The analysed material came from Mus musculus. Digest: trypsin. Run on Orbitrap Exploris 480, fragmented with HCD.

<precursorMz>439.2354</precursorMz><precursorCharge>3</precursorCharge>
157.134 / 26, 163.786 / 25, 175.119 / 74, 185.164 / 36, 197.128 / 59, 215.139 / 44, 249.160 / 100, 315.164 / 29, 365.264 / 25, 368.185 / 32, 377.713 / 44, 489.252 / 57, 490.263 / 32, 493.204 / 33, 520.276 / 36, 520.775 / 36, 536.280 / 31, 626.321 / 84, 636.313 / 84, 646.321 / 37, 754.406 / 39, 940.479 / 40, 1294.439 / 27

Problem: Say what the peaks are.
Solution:
175.119  y1 +R
489.252  y3 +WQ
626.321  y4 +H
754.406  y5 +K
377.713  y5^2
940.479  y7 +AD
520.276  y8^2 +V
249.160  a2
520.775  y8^2 M+1

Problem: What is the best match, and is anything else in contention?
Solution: YLVADKHWQR
P(correct): 0.99
Runners-up: n/a

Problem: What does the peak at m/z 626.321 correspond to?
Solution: m/z 626.321 is due to y4, that is, the last 4 residues (HWQR), charge 1+.